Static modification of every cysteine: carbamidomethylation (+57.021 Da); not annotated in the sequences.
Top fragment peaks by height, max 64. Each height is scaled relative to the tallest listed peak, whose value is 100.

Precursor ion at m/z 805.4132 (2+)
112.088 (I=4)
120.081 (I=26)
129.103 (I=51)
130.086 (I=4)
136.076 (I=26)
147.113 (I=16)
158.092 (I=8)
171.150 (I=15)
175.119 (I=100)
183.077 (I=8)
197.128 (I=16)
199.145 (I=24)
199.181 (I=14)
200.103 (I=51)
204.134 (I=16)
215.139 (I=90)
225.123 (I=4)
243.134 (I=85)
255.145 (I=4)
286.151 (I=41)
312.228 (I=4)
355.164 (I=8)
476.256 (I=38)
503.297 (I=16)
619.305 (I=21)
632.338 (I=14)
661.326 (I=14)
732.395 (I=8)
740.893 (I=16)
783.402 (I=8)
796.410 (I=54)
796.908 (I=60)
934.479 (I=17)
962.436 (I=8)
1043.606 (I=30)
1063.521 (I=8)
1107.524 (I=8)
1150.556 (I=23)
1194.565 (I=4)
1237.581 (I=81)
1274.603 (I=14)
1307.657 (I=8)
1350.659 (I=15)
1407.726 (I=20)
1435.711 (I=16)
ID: ELISSEYRETVQR
Reliability: high
Mods: none
Theoretical neutral mass: 1608.8107 Da
Mass error: +0.7 ppm
Explained intensity: 66%
Bonds covered: 7 of 12
Source protein: Syntaxin-121 (SYP121, Q9ZSD4)
Residues: 158-170
Residues whose order the peaks leave open: I3-E6, Y7-R8, T10-V11
Annotated peaks: 175.119 -> y1, 215.139 -> a2, 243.134 -> b2, 1237.581 -> y10-NH3, 796.908 -> parent-NH3(2+), 796.410 -> parent-H2O(2+), 286.151 -> y2-NH3, 476.256 -> y7(2+), 136.076 -> Y immonium, 1150.556 -> y9-NH3, 934.479 -> y7-NH3, 740.893 -> y12(2+), 503.297 -> y4, 1435.711 -> b12, 1350.659 -> y11-NH3, 632.338 -> y5, 1107.524 -> b9, 1307.657 -> b11, 158.092 -> y1-NH3, 1063.521 -> y8-NH3, 112.088 -> R-NH3 immonium, 225.123 -> b2-H2O

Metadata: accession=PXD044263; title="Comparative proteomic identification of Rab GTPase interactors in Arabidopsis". Source species: Arabidopsis thaliana. Conditions of this sample: strain: Col-0; material: roots; treatment: naphthyl acetic acid; dose: 5 µM; time: 3 days after treatment (17 days growth); medium: 0.3x Murashige and Skoog, 1% sucrose, liquid; extract: anti-GFP co-immunoprecipitation of crosslinked microsomes. Digested with trypsin. Instrument of acquisition: Q Exactive.